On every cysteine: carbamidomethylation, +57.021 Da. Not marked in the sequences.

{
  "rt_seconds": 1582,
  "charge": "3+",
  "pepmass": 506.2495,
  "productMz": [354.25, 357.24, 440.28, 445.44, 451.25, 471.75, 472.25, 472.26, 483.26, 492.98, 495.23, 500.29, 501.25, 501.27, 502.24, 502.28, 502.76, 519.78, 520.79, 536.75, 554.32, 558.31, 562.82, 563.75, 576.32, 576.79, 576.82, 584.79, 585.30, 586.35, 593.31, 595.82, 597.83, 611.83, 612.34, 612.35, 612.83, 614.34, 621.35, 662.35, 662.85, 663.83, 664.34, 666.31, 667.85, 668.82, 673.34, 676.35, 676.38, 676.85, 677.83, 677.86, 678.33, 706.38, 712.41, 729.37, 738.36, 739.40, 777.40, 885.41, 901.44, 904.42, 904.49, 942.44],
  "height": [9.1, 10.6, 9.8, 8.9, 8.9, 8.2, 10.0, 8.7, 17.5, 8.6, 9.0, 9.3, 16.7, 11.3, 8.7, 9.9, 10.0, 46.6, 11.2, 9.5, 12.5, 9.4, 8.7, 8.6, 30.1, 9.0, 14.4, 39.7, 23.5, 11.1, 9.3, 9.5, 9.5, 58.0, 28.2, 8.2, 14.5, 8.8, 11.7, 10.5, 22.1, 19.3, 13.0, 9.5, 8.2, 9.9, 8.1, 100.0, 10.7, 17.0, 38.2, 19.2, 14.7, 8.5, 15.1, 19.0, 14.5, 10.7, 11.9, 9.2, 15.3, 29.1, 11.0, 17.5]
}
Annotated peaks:
b12++	676.35
b11++	611.83
b9++	519.78
b10++	576.32
b6	729.37
b4-H2O	483.26
b4	501.25
b8	901.44
b5	614.34
Shortlist:
- RNETLDATHLAEF (confidence 99%)
Mods: none | Molecular formula: C65H101N19O23 | Mass error: -3.4 ppm | Intensity explained: 30% | Cleavages seen: 8 of 12 | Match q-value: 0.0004 | Species: Homo sapiens

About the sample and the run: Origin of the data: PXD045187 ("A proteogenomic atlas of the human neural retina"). Organism(s): Homo sapiens. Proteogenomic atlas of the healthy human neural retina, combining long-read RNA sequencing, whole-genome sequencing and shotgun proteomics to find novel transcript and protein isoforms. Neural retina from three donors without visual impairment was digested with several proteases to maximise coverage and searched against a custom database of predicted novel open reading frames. Recorded for this sample: material: neural retina; clinical group: healthy (no visual impairment). Proteins were proteolysed with chymotrypsin. MS instrument: timsTOF Pro 2. Fragment masses are of low resolution, good to about 0.5 m/z.